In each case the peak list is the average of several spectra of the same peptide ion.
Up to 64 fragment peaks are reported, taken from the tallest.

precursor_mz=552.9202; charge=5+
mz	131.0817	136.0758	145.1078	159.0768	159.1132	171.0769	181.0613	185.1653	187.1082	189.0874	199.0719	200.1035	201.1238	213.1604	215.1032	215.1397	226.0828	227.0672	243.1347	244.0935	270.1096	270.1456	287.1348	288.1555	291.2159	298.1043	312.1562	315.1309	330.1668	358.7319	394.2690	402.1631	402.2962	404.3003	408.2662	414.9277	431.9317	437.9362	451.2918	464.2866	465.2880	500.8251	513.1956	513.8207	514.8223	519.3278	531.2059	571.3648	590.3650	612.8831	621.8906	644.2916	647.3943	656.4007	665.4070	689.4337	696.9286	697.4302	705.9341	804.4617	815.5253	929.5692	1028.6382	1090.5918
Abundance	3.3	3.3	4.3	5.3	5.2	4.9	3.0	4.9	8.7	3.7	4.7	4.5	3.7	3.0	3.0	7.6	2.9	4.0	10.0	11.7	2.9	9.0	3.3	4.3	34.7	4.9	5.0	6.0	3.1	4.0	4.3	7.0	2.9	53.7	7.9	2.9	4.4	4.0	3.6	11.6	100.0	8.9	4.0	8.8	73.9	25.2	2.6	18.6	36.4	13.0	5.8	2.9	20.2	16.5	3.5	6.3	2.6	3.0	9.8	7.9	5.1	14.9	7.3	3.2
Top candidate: [+144.1021]-K[+144.1021]IEGVNVLTSVIESAQDVADLK[+144.1021]
Estimated probability: 0.99
Next best: nothing close
Chemical formula: C113[13C]9H210N29[15N]3O39; Protein match: Cofilin/actin-depolymerizing factor homolog 1 (PFE0165w, Q8I467); Location: 101-122; Order taken from the database: K1-G4, V11-E13, S14-Q16
Ions assigned: 291.2159 [y1 +K[+144.1021]]; 404.3003 [y2 +L]; 519.3278 [y3 +D]; 590.3650 [y4 +A]; 689.4337 [y5 +V]; 804.4617 [y6 +D]; 1090.5918 [y9 +SAQ]; 358.7319 [b4^2+]; 815.5253 [b5 +V]; 408.2662 [b5^2+]; 929.5692 [b6 +N]; 465.2880 [b6^2+]; 1028.6382 [b7 +V]; 514.8223 [b7^2+]; 571.3648 [b8^2+ +L]; 621.8906 [b9^2+ +T]; 665.4070 [b10^2+ +S]; 612.8831 [b9-H2O^2+]; 656.4007 [b10-H2O^2+]; 705.9341 [b11-H2O^2+]; 131.0817 [internal-SA-CO]; 159.0768 [internal-SA]; 159.1132 [internal-SV-CO]; 171.0769 [internal-TS-H2O]; 185.1653 [internal-VL-CO]; 187.1082 [internal-SV]; 189.0874 [internal-TS]; 200.1035 [internal-AQ]; 213.1604 [internal-VL]; 215.1032 [internal-DV]; 215.1397 [internal-LT]; 243.1347 [internal-IE]; 244.0935 [internal-QD]; 270.1456 [internal-TSV-H2O]; 287.1348 [internal-SAQ]; 288.1555 [internal-TSV]; 312.1562 [internal-IES-H2O]; 315.1309 [internal-AQD]; 330.1668 [internal-IES]; 402.1631 [internal-SAQD]; 145.1078 [cleaved tag]

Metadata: The sample comes from Plasmodium falciparum. The fragmentation method was HCD.